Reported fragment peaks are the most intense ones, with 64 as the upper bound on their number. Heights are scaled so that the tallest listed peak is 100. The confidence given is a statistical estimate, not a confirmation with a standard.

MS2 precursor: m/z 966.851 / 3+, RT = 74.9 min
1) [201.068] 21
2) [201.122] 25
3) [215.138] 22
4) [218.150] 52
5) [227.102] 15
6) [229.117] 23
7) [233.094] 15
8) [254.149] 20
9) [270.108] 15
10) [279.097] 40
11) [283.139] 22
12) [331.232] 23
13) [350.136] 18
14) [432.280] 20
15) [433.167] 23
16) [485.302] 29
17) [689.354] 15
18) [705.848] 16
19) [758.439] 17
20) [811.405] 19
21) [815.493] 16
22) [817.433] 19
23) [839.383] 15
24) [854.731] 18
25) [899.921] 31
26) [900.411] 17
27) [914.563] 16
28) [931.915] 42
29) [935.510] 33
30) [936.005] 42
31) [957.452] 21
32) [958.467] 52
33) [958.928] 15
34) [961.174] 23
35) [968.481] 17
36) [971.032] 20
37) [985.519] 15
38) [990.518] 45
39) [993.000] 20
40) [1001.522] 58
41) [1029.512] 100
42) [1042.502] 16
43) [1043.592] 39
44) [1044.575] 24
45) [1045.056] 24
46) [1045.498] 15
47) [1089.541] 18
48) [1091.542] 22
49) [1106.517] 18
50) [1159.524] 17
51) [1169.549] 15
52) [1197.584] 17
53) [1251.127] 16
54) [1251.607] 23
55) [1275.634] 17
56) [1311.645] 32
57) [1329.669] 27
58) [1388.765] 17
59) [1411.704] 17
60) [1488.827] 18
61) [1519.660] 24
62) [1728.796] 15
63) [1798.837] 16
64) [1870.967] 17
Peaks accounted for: 1029.512 b9, 1001.522 a9, 218.150 y2, 958.467 b8, 936.005 y18(2+) isotope, 1043.592 y10, 935.510 y18(2+), 1311.645 b12, 201.122 y2-NH3, 1044.575 y20(2+), 961.174 precursor-NH3(3+), 331.232 y3, 283.139 int(PAN), 971.032 y19(2+), 993.000 b18(2+), 432.280 y4, 811.405 b7, 1488.827 y14, 1275.634 b24-H2O(2+), 914.563 y9, 815.493 y8
Leading candidate: KLGGNC[+125.0477]IFAPANVTSEKEVQAALTLAK
Est. probability: 0.90
PTMs: N-ethylmaleimide on C6; Molecular formula: C128H212N34O40S; Bonds covered: 11 of 26; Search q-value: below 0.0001; Protein: 3-hydroxyacyl-CoA dehydrogenase type-2 (Hsd17b10, O70351); Location: 53-79; Taxon: Rattus norvegicus

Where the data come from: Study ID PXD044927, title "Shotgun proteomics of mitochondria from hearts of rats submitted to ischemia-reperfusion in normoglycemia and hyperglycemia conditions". The analysed material came from Rattus norvegicus. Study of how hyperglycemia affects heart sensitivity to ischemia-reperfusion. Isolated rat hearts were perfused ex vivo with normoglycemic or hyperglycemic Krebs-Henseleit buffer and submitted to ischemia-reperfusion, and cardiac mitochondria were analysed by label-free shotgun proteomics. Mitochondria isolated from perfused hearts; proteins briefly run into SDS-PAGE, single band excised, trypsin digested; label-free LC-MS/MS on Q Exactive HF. Conditions of this sample: material: cardiac mitochondria; treatment: ex vivo ischemia-reperfusion; medium: hyperglycemic Krebs-Henseleit buffer. Proteolysis: trypsin. Spectra were acquired on Q Exactive HF.